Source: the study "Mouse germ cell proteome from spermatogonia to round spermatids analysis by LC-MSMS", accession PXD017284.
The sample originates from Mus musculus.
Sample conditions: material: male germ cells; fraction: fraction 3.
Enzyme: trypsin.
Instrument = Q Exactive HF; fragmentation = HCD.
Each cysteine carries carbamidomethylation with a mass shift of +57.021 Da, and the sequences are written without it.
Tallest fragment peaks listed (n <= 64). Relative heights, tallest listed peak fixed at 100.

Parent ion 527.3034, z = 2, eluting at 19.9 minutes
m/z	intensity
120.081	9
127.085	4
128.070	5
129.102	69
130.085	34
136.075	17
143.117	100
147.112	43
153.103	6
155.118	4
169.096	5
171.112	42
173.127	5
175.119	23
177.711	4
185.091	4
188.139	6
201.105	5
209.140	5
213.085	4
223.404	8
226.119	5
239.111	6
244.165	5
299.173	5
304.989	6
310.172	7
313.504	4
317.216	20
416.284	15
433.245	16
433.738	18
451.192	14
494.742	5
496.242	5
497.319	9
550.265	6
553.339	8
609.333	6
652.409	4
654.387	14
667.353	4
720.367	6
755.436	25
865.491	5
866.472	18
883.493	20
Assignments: 129.102 = y1-H2O, 130.085 = y1-NH3, 143.117 = a2, 147.112 = y1, 153.103 = b2-H2O, 171.112 = b2, 239.111 = int TH, 299.173 = b3, 317.216 = y3, 416.284 = y4, 433.245 = y8-H2O 2+, 433.738 = y8-NH3 2+, 553.339 = y5, 654.387 = y6, 720.367 = b7-NH3, 755.436 = y7, 865.491 = y8-H2O, 866.472 = y8-NH3, 883.493 = y8
Best match: AVQTTHVGLK
ID confidence: 99%
Formula: C46H80N14O14 | Calculated mass: 1052.5978 Da | Precursor mass error: -5.3 ppm | Explained intensity: 71% | Bonds covered: 7 of 9 | Protein: Chromosome transmission fidelity protein 18 homolog (Chtf18, Q8BIW9) | Location: 565-574 | Species: Mus musculus | Neutral mass: 1052.592 Da | Residues whose order the peaks leave open: A1-V2, G8-L9